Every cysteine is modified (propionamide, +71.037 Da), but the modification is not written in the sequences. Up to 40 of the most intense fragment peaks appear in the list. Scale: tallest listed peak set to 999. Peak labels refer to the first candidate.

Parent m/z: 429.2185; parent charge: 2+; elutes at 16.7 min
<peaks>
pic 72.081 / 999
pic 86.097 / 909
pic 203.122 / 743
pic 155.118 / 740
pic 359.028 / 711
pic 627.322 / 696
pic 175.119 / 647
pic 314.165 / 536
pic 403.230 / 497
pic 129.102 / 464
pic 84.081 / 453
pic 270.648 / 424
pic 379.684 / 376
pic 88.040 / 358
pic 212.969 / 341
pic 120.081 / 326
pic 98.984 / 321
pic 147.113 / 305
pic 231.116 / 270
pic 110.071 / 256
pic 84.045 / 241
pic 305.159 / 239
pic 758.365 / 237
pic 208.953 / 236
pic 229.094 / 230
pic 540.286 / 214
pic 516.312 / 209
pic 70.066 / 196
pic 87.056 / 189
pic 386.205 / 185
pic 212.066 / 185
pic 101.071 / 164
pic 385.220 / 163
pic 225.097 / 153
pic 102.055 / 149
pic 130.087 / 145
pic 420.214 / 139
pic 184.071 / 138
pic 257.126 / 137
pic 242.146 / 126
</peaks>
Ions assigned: y1 (175.119), y3 (403.230), y4 (540.286), y4 2+ (270.648), y5 (627.322), y5 2+ (314.165), y6 (758.365), y6 2+ (379.684), b2 (231.116), y3-H2O (385.220), y3-NH3 (386.205), y5-H2O 2+ (305.159), a2 (203.122), prec-H2O 2+ (420.214), SH internal (225.097), Imm-V (72.081), Imm-L/I (86.097), Imm-D (88.040), Imm-H (110.071)
Proposed peptide: VMSHIDR
Confidence: almost certain
Mods: none | Formula: C35H60N12O11S | Calculated monoisotopic mass: 856.4225 Da | Error: -0.1 ppm | Explained intensity: 57% | Bond coverage: 5 of 6 | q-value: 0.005 | From protein: N-acetyltaurine hydrolase (PTER, A6QLJ8) | Protein's organism: Bos taurus | Measured neutral mass: 856.422 Da

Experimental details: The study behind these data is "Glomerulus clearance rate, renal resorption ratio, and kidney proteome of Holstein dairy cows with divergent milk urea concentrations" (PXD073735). Source organism: Bos taurus. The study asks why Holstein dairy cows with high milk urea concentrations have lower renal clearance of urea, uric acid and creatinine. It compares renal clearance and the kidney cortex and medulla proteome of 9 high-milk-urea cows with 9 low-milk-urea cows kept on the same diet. The sample: strain: German Holstein; material: kidney cortex and medulla; medium: total mixed ration, 15% crude protein. Enzyme: trypsin. Mass spectrometer used: Q Exactive HF.